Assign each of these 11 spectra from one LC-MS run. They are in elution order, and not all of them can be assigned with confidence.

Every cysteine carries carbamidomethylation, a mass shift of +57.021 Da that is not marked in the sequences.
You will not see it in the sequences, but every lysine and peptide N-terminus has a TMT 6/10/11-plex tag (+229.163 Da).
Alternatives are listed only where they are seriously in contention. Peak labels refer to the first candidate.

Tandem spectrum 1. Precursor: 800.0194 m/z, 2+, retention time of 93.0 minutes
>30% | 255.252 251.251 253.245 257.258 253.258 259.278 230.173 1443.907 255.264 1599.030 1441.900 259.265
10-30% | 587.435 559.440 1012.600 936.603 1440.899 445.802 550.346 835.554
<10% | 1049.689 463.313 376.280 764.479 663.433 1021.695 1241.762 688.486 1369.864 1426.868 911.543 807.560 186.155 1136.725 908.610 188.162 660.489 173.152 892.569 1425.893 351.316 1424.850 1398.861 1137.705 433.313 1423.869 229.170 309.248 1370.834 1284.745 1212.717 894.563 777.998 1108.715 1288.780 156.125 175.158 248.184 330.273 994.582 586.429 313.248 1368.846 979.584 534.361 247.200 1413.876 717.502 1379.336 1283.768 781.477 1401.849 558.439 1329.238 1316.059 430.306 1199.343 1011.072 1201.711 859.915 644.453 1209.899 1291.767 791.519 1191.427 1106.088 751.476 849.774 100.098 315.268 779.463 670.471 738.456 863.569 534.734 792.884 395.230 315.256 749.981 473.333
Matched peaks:
230.173	intact tag
376.280	y_1
463.313	y_2
550.346	y_3
559.440	a_1
587.435	b_1
660.489	a_2
663.433	y_4
670.471	b_2-H2O
688.486	b_2
764.479	y_5
807.560	a_3
835.554	b_3
908.610	a_4
911.543	y_6
936.603	b_4
994.582	y_7-H2O
1012.600	y_7
1021.695	a_5
1049.689	b_5
1136.725	b_6
1599.030	parent
Candidate sequences:
1) KTFTLSSK: fairly high

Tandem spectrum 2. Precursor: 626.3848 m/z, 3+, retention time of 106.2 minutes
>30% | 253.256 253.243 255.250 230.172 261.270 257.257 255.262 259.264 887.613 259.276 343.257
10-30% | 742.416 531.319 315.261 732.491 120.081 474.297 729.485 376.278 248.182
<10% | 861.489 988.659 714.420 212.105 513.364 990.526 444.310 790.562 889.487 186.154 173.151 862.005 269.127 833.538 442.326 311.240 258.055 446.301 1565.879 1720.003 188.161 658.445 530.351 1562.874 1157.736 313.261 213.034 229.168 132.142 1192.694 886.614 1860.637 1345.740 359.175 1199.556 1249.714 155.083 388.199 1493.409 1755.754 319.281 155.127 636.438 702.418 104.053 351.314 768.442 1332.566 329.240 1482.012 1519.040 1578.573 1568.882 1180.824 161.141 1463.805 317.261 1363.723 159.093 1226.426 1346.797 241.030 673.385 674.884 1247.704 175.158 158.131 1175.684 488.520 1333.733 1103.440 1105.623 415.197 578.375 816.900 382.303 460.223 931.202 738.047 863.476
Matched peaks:
104.053	imm(M)
120.081	imm(F)
230.172	intact tag
269.127	internal GPN
315.261	a_1
343.257	b_1
359.175	internal PNF
376.278	y_1
444.310	y_4^2+
446.301	a_2
460.223	internal PNFT
474.297	b_2
531.319	b_3
714.420	a_5
742.416	b_5
790.562	y_3
861.489	a_6
887.613	y_4
889.487	b_6
988.659	y_5
990.526	b_7
Candidate sequences:
1) IMGPNFTPGKK: high

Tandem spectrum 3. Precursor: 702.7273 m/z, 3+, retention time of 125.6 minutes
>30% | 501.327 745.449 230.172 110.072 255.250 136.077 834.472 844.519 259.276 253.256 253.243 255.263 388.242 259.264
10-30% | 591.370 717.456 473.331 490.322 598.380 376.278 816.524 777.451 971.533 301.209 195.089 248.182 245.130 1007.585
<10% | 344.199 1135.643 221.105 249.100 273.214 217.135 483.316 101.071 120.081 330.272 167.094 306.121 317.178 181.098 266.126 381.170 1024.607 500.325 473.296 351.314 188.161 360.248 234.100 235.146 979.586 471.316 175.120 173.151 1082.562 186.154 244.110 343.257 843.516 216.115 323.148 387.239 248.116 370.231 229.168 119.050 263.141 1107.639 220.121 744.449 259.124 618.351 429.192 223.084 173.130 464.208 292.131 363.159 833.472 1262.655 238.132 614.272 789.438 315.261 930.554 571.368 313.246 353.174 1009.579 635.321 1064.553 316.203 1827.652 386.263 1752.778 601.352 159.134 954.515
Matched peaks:
101.071	imm(Q)
110.072	imm(H)
120.081	imm(F)
136.077	imm(Y)
167.094	internal HG-CO
195.089	internal HG
216.115	internal GW-CO
217.135	internal PF-CO
230.172	intact tag
235.146	internal VY-CO
238.132	internal QH-CO
244.110	internal GW
245.130	internal PF
263.141	internal VY
266.126	internal QH
273.214	a_1
292.131	internal YQ
301.209	b_1
323.148	internal QHG
344.199	internal PFV
360.248	a_2
370.231	b_2-H2O
376.278	y_1
381.170	internal HGW
388.242	b_2
429.192	internal YQH
473.296	y_2-NH3
473.331	a_3
483.316	b_3-H2O
490.322	y_2
501.327	b_3
591.370	y_3
598.380	b_4
635.321	internal PFVYQ
717.456	a_5
745.449	b_5
777.451	y_4
816.524	a_6
834.472	y_5
844.519	b_6
971.533	y_6
979.586	a_7
1007.585	b_7
1082.562	y_7-NH3
1135.643	b_8
1262.655	y_8
Candidate sequences:
1) ASLPFVYQHGWTNK: high

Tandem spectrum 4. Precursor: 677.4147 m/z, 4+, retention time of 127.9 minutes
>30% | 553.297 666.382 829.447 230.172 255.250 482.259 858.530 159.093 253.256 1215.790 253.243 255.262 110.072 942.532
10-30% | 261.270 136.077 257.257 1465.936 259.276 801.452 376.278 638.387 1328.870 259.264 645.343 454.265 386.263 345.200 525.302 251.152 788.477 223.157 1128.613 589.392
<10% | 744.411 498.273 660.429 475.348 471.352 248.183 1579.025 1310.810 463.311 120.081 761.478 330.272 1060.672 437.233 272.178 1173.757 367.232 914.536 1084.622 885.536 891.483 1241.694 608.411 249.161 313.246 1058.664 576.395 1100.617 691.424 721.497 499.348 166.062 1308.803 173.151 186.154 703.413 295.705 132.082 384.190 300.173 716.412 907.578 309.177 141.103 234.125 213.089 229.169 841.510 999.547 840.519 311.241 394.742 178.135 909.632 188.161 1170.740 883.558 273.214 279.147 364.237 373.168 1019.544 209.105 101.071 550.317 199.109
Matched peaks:
110.072	imm(H)
136.077	imm(Y)
159.093	imm(W)
199.109	internal PT
209.105	internal HA
223.157	internal IH-CO
230.172	intact tag
251.152	internal IH
272.178	internal LW-CO
300.173	internal LW
345.200	b_1
364.237	internal IHL
376.278	y_1
384.190	internal PTAN
437.233	internal WIH
454.265	a_2
471.352	internal LK
475.348	y_2
482.259	b_2
525.302	a_3
550.317	internal LWIH
553.297	b_3
589.392	y_3
608.411	internal HLK
638.387	a_4
660.429	y_4
666.382	b_4
721.497	internal IHLK
761.478	y_5
801.452	a_5
829.447	b_5
840.519	y_6-H2O
841.510	y_6-NH3
858.530	y_6
914.536	a_6
942.532	b_6
1100.617	a_7
1128.613	b_7
1215.790	y_7
1241.694	b_8
1328.870	y_8
1465.936	y_9
1579.025	y_10
Candidate sequences:
1) DHALYLWIHLKPTANVK: high

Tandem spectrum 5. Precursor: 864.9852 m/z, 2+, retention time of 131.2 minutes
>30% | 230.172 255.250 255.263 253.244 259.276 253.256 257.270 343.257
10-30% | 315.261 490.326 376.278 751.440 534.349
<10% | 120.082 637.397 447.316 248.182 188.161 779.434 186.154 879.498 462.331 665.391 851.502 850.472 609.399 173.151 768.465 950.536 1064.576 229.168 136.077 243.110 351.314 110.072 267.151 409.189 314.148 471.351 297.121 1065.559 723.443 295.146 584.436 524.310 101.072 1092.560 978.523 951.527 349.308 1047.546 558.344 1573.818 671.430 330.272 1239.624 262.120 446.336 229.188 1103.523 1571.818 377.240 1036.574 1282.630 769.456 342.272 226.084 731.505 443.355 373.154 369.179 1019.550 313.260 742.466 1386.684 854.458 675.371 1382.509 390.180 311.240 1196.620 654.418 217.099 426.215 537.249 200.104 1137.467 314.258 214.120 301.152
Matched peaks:
101.072	imm(Q)
120.082	imm(F)
230.172	intact tag
314.148	internal NQA
315.261	a_1
343.257	b_1
376.278	y_1
390.180	internal FNQ
409.189	internal FFN
447.316	y_2
462.331	a_2
490.326	b_2
534.349	y_3
537.249	internal FFNQ
609.399	a_3
637.397	b_3
665.391	y_4
723.443	a_4
751.440	b_4
779.434	y_5
850.472	y_6
851.502	a_5
879.498	b_5
950.536	b_6
978.523	y_7
1047.546	b_7-NH3
1064.576	b_7
Candidate sequences:
1) IFFNQANMSAK: high

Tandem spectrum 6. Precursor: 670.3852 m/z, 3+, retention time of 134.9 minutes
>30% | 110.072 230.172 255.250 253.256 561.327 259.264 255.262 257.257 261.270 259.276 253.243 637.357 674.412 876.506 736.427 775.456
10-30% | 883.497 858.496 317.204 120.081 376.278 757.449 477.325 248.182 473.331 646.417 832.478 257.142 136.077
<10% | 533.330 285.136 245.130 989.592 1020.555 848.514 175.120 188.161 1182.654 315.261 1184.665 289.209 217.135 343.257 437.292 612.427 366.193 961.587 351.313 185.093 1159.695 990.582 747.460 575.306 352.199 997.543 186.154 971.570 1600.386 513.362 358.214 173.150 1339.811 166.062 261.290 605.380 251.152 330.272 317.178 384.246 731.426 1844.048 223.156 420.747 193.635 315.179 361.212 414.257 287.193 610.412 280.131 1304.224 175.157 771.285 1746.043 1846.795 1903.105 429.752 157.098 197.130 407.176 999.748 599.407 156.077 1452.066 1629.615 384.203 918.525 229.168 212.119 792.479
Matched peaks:
110.072	imm(H)
120.081	imm(F)
230.172	intact tag
289.209	a_1
317.204	b_1
352.199	internal TIH
358.214	internal PFI
376.278	y_1
384.203	internal HFV
407.176	internal FVC
414.257	b_2
477.325	y_2
533.330	a_3
561.327	b_3
637.357	y_3
646.417	a_4
674.412	b_4
736.427	y_4
747.460	a_5
757.449	b_5-H2O
775.456	b_5
848.514	a_6
858.496	b_6-H2O
876.506	b_6
883.497	y_5
989.592	b_7
1020.555	y_6
Candidate sequences:
1) SPFITTIHFVCTK: high

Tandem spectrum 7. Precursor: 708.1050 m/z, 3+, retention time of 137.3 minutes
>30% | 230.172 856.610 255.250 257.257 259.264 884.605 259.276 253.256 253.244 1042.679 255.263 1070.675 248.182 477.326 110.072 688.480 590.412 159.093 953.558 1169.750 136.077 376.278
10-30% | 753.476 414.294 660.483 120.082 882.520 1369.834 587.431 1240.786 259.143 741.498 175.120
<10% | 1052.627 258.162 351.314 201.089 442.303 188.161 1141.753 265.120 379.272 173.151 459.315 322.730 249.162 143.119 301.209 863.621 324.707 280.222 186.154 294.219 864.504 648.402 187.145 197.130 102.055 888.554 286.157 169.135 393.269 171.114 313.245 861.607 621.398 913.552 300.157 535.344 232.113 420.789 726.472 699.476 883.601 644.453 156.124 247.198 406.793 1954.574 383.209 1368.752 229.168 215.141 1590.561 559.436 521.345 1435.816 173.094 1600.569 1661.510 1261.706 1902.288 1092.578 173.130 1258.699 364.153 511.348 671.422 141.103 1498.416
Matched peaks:
102.055	imm(E)
136.077	imm(Y)
159.093	imm(W)
230.172	intact tag
294.219	b_1^2+
300.157	internal VAE
364.153	internal AEY
376.278	y_1
383.209	internal PVW
393.269	b_3^2+
459.315	y_2-H2O
477.326	y_2
559.436	a_1
587.431	b_1
590.412	y_3
660.483	a_2
688.480	b_2
753.476	y_4
856.610	a_4
864.504	y_5-H2O
882.520	y_5
884.605	b_4
953.558	y_6
1052.627	y_7
1070.675	b_5
1141.753	a_6
1169.750	b_6
1240.786	b_7
1369.834	b_8
Candidate sequences:
1) KTPVWVAEYITK: high

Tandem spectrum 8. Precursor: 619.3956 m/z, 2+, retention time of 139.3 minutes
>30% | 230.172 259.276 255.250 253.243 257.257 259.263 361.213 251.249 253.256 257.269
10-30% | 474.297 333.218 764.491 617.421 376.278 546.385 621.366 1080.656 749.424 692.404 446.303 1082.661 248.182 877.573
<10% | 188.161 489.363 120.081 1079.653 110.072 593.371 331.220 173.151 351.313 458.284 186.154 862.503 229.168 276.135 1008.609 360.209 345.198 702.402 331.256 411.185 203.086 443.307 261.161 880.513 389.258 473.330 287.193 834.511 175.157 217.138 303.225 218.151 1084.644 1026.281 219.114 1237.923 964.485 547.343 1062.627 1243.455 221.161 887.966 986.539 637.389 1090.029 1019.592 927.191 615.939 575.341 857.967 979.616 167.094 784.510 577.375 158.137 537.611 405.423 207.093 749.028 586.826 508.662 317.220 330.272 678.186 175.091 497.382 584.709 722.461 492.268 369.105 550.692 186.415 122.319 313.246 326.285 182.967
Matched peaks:
120.081	imm(F)
230.172	intact tag
276.135	internal FAG
333.218	a_1
361.213	b_1
376.278	y_1
446.303	a_2
474.297	b_2
489.363	y_2
546.385	y_3
593.371	a_3
617.421	y_4
621.366	b_3
692.404	b_4
749.424	b_5
764.491	y_5
834.511	a_6
862.503	b_6
877.573	y_6
Candidate sequences:
1) MIFAGIK: high

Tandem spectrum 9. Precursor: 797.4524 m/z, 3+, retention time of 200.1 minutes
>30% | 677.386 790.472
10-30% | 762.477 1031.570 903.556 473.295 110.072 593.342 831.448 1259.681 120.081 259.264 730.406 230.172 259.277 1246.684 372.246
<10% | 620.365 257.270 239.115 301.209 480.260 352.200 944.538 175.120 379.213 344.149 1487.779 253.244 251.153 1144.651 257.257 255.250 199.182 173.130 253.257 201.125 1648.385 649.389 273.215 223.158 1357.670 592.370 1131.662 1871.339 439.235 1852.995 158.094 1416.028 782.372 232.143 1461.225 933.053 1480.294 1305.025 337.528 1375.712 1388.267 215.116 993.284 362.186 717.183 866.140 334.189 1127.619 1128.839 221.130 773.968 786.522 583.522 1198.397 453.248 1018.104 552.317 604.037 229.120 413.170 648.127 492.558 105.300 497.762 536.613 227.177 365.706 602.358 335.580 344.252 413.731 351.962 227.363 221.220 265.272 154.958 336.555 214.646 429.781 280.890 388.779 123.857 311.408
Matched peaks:
110.072	imm(H)
120.081	imm(F)
158.094	y_1-NH3
173.130	internal IS-CO
175.120	y_1
199.182	internal LI-CO
201.125	internal IS
215.116	y_2-NH3
223.158	internal HL-CO
227.177	internal LI
229.120	internal LD
230.172	intact tag
232.143	y_2
239.115	internal TH
251.153	internal HL
273.215	a_1
301.209	b_1
334.189	internal LTH-H2O
344.149	internal LDD
344.252	a_2
352.200	internal LTH
362.186	y_3-NH3
365.706	y_6^2+
372.246	b_2
379.213	y_3
439.235	internal SLTH
453.248	internal THLT
473.295	b_3
480.260	y_4
592.370	a_4
593.342	y_5
602.358	b_4-H2O
620.365	b_4
649.389	a_5
677.386	b_5
730.406	y_6
762.477	a_6
790.472	b_6
831.448	y_7
903.556	b_7
944.538	y_8
1031.570	y_9
1127.619	y_10-NH3
1131.662	b_9
1144.651	y_10
1246.684	b_10
1259.681	y_11
1357.670	y_12-NH3
Candidate sequences:
1) AATFGLILDDISLTHLTFGR: high

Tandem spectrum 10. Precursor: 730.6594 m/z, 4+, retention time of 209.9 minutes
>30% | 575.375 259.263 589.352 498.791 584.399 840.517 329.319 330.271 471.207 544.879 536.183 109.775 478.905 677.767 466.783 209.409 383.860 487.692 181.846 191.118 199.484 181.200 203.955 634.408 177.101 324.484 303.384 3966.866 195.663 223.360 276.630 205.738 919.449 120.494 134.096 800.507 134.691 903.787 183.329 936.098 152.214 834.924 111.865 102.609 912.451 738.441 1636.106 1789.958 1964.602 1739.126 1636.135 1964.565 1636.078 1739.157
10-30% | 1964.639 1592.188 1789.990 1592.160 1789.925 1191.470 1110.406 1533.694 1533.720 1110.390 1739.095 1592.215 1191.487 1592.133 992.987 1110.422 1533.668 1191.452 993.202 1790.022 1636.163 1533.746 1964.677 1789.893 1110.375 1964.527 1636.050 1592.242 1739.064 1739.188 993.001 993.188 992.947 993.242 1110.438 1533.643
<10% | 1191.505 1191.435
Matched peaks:
575.375	y_3
584.399	b_4
738.441	y_4
840.517	b_7
Candidate sequences:
1) IGIAAQGIGIAQASLECAIDYAQK: low

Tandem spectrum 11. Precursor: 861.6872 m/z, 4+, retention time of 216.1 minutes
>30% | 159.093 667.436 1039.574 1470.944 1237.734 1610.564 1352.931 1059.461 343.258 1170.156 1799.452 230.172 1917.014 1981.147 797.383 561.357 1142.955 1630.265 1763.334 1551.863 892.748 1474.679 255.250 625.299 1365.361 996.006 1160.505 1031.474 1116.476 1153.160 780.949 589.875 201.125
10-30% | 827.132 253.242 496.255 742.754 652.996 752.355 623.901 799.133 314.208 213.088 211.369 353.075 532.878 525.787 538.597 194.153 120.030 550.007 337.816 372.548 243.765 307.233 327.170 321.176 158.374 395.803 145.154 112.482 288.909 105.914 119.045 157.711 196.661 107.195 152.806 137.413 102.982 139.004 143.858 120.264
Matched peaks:
159.093	imm(W)
230.172	intact tag
343.258	b_1
496.255	y_4
625.299	y_5
667.436	b_4
797.383	y_7
1039.574	b_7
1059.461	y_9
1160.505	y_10
1551.863	b_13
Candidate sequences:
1) IPINWADLGVTAASTSIESGATMMTAEASYR: fairly high

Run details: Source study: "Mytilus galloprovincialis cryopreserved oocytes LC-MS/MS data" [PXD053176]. This sample is of Mytilus galloprovincialis origin. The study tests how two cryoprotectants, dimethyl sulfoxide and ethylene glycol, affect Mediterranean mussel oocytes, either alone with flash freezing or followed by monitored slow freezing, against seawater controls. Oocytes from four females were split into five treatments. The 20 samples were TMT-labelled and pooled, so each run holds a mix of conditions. Conditions of this sample: material: oocytes; multiplexed conditions: seawater control, DMSO 1.5 M, ethylene glycol 1.5 M, each cryoprotectant with flash freezing or monitored slow freezing; fraction: 8. Digestion protease: trypsin. Instrument of acquisition: LTQ Orbitrap Elite.